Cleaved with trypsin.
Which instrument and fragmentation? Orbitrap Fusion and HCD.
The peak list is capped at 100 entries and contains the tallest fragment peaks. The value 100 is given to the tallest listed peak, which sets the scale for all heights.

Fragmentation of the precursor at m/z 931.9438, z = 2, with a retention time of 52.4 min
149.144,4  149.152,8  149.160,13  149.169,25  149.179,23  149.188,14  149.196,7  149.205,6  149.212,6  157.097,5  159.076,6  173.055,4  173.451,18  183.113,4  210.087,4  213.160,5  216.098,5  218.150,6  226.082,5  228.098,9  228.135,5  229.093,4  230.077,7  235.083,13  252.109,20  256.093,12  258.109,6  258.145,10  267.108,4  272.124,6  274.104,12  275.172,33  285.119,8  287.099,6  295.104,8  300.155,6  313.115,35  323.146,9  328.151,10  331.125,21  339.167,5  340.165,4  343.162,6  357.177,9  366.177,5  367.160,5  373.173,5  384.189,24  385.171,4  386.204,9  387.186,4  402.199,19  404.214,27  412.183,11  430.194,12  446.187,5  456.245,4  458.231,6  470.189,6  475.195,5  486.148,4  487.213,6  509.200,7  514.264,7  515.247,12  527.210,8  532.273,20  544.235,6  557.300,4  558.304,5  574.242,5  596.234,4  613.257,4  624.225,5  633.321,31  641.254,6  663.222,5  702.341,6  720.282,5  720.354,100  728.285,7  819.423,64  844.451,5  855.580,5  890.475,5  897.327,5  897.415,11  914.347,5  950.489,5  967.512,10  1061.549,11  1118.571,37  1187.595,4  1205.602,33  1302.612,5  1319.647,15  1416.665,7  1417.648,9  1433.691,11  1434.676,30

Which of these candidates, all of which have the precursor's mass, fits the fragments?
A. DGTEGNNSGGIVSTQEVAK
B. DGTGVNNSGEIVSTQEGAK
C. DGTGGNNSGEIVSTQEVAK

The answer is B.

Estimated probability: 99%
Fragment annotation: int GV at 157.097 | int GT at 159.076 | b2 at 173.055 | int IV at 213.160 | int GTG at 216.098 | y2 at 218.150 | int NN at 229.093 | b3-H2O at 256.093 | int QE at 258.109 | y3-NH3 at 258.145 | b3 at 274.104 | y3 at 275.172 | int GEI at 300.155 | b4-H2O at 313.115 | b4 at 331.125 | y4-H2O at 386.204 | y4-NH3 at 387.186 | a5 at 402.199 | y4 at 404.214 | b5-H2O at 412.183 | b5 at 430.194 | int STQE at 446.187 | y5-H2O at 514.264 | y5-NH3 at 515.247 | b6-NH3 at 527.210 | y5 at 532.273 | b6 at 544.235 | y6 at 633.321 | b7-NH3 at 641.254 | y7-H2O at 702.341 | y7 at 720.354 | b8-NH3 at 728.285 | y8 at 819.423 | b10-NH3 at 914.347 | y10 at 1061.549 | y11 at 1118.571 | y12-H2O at 1187.595 | y12 at 1205.602 | y13-NH3 at 1302.612 | y13 at 1319.647 | y14-NH3 at 1416.665 | y14 at 1433.691